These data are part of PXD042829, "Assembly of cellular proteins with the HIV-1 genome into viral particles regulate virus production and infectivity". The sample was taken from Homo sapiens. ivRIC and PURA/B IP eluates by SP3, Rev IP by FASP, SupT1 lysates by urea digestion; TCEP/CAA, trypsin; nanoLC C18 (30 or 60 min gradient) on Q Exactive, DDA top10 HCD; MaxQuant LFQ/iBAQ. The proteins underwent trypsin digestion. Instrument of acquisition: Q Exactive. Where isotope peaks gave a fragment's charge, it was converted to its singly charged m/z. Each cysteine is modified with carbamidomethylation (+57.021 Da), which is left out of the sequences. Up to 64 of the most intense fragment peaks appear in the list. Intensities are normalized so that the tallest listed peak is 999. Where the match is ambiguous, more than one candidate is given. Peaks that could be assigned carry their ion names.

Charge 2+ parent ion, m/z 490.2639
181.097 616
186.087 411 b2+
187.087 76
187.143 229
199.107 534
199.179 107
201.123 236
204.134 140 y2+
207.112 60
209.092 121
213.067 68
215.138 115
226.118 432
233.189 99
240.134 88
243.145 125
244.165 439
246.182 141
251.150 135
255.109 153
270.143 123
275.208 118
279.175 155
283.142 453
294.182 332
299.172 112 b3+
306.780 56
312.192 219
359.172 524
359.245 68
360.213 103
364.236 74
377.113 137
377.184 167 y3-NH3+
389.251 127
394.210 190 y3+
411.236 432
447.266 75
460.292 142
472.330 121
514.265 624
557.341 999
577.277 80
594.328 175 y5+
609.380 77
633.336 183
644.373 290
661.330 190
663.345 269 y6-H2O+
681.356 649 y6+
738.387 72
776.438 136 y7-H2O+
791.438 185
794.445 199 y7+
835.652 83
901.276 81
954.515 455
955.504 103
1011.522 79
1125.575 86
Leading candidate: NALSSLW[+3.9949]GK
Confidence: probable
Molecular formula: C43H70N12O14
Theoretical neutral mass: 978.5134 Da
Explained intensity: 19%
Bonds covered: 5 of 8
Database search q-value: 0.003
Source protein: Eukaryotic translation initiation factor 3 subunit E (EIF3E, P60228)
Residues: 164-172
Residues the ladder does not order: N1-A2, S5-L6, G8-K9